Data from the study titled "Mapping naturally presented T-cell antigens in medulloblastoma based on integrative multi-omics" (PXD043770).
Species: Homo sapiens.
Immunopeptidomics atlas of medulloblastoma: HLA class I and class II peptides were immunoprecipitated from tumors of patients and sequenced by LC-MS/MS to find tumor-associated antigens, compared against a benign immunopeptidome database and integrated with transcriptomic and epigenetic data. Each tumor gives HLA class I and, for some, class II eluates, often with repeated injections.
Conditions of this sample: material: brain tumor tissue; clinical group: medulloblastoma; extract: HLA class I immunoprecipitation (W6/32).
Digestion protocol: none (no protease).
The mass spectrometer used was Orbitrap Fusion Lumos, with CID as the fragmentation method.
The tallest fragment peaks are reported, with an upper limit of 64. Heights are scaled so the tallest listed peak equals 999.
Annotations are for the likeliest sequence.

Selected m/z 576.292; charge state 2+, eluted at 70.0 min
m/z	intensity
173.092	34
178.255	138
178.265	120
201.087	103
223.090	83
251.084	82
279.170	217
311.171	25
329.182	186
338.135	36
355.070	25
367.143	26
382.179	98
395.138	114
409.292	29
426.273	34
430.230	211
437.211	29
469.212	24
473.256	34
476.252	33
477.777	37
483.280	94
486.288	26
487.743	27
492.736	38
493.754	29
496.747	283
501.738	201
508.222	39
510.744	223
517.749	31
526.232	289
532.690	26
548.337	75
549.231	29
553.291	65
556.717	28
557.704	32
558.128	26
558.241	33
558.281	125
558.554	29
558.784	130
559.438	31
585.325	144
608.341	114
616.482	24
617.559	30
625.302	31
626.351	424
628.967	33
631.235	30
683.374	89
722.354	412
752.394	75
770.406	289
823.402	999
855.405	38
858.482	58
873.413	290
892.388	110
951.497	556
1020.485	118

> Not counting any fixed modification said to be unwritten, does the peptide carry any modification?
The answer is no.

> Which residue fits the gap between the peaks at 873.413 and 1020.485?
The residue mass of phenylalanine (F) is 147.068, which matches the gap of 147.072.

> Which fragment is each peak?
y8 (823.40); y9 (951.50); b6 (626.35); y7 (722.35); b9 (873.41); y5 (526.23); b8 (770.41); b10^2+ (510.74); y2 (279.17); b4 (430.23); b10-H2O^2+ (501.74); b3 (329.18); b10 (1020.49); b6-H2O (608.34); GSCF internal (395.14); b2 (201.09); y3 (382.18); b7 (683.37); CF-CO internal (223.09); CF internal (251.08); b8-H2O (752.39); y5-H2O (508.22); b9-H2O (855.41); a2 (173.09); KTPV internal (426.27); y9^2+ (476.25); y6 (625.30); b9^2+ (437.21); b3-H2O (311.17); y4 (469.21)

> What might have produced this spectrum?
AEKTPVGSCFL - 99%

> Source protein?
Integrin alpha-IIb (ITGA2B, P08514), residues 153 to 163.